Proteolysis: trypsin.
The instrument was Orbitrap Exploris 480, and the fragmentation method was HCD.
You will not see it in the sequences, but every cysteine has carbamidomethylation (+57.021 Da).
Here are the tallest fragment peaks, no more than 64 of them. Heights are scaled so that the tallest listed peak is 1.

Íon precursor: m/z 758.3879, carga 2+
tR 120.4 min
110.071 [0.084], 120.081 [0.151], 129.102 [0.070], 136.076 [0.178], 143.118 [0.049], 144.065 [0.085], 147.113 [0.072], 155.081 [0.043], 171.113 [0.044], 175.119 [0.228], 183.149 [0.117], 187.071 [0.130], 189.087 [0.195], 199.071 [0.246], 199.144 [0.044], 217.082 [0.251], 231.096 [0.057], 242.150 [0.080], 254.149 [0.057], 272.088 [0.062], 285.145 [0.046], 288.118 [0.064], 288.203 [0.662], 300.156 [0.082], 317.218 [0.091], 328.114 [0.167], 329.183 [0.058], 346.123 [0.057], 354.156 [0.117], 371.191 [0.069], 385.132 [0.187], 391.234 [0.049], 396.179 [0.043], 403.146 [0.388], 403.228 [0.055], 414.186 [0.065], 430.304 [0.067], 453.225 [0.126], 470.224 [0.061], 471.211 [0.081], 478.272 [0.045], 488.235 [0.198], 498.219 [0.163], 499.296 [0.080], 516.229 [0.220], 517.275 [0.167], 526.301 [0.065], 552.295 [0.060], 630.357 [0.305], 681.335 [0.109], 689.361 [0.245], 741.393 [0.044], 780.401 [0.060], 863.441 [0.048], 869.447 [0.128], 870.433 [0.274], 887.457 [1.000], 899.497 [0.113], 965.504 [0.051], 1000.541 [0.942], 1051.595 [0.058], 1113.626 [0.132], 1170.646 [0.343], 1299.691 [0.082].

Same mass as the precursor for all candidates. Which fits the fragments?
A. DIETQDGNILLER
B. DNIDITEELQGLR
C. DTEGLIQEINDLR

DTEGLIQEINDLR (C). Match counts for b and y ions: 1 for A, 2 for B and 14 for C.

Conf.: 99%
Ions assigned:
  175.119 y1
  288.203 y2
  403.228 y3
  517.275 y4
  630.357 y5
  887.457 y7
  1000.541 y8
  1113.626 y9
  1170.646 y10
  1299.691 y11
  217.082 b2
  346.123 b3
  403.146 b4
  516.229 b5
  741.393 y6-H2O
  869.447 y7-H2O
  870.433 y7-NH3
  199.071 b2-H2O
  328.114 b3-H2O
  385.132 b4-H2O
  498.219 b5-H2O
  189.087 a2
  488.235 a5
  143.118 internal GL-CO
  171.113 internal GL
  187.071 internal EG
  231.096 internal TE
  242.150 internal IQ
  288.118 internal TEG
  300.156 internal EGL
  371.191 internal IQE